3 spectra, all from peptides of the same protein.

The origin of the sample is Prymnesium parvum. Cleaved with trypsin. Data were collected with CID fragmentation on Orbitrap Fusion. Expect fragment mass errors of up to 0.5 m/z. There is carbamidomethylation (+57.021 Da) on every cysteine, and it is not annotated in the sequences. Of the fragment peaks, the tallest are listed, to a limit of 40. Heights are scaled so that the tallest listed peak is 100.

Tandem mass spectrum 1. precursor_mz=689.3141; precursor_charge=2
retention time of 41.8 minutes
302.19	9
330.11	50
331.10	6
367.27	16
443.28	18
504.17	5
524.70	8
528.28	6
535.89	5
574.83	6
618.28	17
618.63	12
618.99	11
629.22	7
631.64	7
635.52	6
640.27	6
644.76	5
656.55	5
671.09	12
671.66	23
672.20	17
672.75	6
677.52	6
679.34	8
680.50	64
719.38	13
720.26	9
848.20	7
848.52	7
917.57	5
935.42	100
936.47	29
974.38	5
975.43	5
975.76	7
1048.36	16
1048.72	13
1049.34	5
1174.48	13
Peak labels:
- 367.27: y3
- 504.17: y4
- 618.28: y6
- 719.38: y7
- 848.52: y8
- 935.42: y9
- 1048.36: y10
- 524.70: y10 2+
- 330.11: b3
- 443.28: b4
- 1174.48: b11
- 917.57: y9-H2O
- 302.19: a3
- 680.50: precursor-H2O 2+
- 936.47: y9 iso1
Call: DDVISETGGHYGK [near certain]

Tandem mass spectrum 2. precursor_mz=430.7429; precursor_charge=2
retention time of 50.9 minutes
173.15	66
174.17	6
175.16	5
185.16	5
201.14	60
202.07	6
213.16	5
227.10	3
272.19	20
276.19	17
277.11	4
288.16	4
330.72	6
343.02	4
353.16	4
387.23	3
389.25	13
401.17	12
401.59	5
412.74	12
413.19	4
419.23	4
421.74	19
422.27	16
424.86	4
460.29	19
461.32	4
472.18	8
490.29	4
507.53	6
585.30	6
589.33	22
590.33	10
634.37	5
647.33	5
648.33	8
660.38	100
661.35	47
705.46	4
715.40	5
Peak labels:
- 175.16: y1
- 276.19: y2
- 389.25: y3
- 460.29: y4
- 589.33: y5
- 660.38: y6
- 330.72: y6 2+
- 387.23: y7 2+
- 201.14: b2
- 272.19: b3
- 401.17: b4
- 472.18: b5
- 585.30: b6
- 173.15: a2
- 421.74: precursor-H2O 2+
- 461.32: y4 iso1
- 590.33: y5 iso1
- 661.35: y6 iso1
Call: SLAEALTR [near certain]

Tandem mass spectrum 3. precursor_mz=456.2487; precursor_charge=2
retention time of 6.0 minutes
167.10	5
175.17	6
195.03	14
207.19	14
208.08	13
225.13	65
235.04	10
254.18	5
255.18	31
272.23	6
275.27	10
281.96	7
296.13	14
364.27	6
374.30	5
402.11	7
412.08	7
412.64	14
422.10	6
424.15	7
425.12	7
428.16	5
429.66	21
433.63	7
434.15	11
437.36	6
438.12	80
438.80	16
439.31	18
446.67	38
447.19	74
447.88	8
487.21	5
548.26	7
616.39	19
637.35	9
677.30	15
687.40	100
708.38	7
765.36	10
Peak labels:
- 275.27: y3
- 374.30: y4
- 487.21: y5
- 616.39: y6
- 687.40: y7
- 225.13: b2
- 296.13: b3
- 637.35: b6
- 708.38: b7
- 765.36: b8
- 207.19: b2-H2O
- 447.19: precursor-H2O 2+
Call: SHAEIVAGK [near certain]

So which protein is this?
Annexin (AB1Y20_019486, A0AB34JUP8).

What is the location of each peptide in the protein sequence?
DDVISETGGHYGK (107-119), SHAEIVAGK (158-166), SLAEALTR (266-273).

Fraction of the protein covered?
The peptides include 30 of the 820 residues of the protein (4%).